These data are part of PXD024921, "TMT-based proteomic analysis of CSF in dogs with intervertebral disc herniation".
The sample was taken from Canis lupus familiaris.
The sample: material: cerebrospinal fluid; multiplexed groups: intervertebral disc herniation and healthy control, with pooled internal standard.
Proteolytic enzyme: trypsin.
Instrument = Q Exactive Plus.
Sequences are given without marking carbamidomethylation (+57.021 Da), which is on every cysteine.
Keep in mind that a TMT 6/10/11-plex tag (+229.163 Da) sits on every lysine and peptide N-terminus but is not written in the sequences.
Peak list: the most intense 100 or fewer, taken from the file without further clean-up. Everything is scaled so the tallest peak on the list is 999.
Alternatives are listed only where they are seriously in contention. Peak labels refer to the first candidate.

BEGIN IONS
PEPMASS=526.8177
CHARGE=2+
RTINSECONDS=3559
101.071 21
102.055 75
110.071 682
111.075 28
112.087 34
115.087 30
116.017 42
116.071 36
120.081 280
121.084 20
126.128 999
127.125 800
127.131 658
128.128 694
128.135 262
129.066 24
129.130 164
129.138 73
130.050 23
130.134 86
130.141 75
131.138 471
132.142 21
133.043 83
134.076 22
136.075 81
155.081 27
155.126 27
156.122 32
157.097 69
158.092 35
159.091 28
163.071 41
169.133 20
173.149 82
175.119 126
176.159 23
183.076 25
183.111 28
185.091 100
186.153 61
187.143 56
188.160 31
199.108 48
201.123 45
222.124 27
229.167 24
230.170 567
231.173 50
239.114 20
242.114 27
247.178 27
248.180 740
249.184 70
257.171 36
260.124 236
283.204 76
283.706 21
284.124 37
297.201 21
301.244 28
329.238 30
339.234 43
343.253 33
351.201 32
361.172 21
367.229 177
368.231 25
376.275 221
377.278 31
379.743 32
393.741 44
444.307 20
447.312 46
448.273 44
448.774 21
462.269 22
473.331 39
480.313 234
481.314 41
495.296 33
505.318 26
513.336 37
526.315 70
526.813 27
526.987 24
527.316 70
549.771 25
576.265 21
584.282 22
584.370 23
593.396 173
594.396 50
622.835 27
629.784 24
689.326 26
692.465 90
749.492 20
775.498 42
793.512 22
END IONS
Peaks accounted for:
- reporter, 126.13
- reporter, 127.13
- reporter, 128.13
- Imm-H, 110.07
- reporter, 127.13
- tag ion, 230.17
- reporter, 131.14
- reporter, 128.14
- y3, 260.12
- b2, 480.31
- b1, 367.23
- b3, 593.40
- reporter, 129.13
- b4, 692.47
- reporter, 130.13
- reporter, 130.14
- reporter, 129.14
- b3 13C, 594.40
- tag ion 13C, 231.17
- a1, 339.23
- b5-H2O, 775.50
- y2, 163.07
- b2 13C, 481.31
- Imm-H 13C, 111.08
- y3-H2O, 242.11
- b1 13C, 368.23
- b5, 793.51
- y4, 361.17
- reporter 13C, 132.14
Best match: HLIVTPSG
Est. probability: 99%
Molecular formula: C45[13C]4H82N11[15N]O13
Bond coverage: 6 of 7
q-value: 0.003
Measured neutral mass: 1051.621 Da
Specificity: one end was not made by the enzyme
Order not fixed by the main ion series: S7-G8